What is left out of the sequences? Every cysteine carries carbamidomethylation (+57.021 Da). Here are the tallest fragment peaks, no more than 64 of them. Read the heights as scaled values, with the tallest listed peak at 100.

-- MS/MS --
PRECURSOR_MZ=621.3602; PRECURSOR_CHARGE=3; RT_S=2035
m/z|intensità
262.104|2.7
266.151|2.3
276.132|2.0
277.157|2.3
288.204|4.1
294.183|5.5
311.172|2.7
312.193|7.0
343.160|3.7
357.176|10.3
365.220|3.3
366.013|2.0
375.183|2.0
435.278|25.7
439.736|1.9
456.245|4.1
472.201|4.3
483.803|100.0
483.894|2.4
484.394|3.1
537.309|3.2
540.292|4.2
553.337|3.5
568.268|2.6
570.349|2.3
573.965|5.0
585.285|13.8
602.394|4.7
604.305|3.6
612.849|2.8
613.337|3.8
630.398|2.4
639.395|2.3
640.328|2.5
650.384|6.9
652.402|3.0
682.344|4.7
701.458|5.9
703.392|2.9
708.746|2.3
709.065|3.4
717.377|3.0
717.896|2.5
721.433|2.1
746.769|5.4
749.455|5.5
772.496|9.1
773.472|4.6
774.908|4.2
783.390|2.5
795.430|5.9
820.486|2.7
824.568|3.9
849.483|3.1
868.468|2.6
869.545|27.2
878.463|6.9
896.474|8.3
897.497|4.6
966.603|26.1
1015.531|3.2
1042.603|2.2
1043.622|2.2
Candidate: LDQVEPLTPPAVTALVAK - firm
Elemental formula: C85H144N20O26 | Theoretical neutral mass: 1861.0561 Da | Precursor error: +1.5 ppm | Bond coverage: 10 of 17 | Protein: Serine/threonine protein kinase (MXAN_6570, Q1CY31) | Location: 273-290 | Protein's organism: Myxococcus xanthus | Cleavage: one end was not made by the enzyme | Stretches of unproven order: L1-Q3, T13-K18
Peak annotations: int. PPA at 266.151 | int. PLT-H2O at 294.183 | int. PLT at 312.193 | int. DQV at 343.160 | b3 at 357.176 | int. PPAV at 365.220 | y9²⁺ at 435.278 | b4 at 456.245 | int. DQVE at 472.201 | y10²⁺ at 483.803 | int. PAVTAL at 553.337 | b5-NH3 at 568.268 | b5 at 585.285 | y6 at 602.394 | y13-H2O²⁺ at 630.398 | y13²⁺ at 639.395 | b6 at 682.344 | y7 at 701.458 | y8 at 772.496 | b7 at 795.430 | y9 at 869.545 | b8-H2O at 878.463 | b8 at 896.474 | y10 at 966.603

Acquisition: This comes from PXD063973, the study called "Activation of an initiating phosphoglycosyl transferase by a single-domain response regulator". The material is from Myxococcus xanthus DK 1622. Sample details: strain: DK1622 background; material: cells. Proteins were subjected to digestion with trypsin. Instrument = Orbitrap Exploris 480; fragmentation = HCD.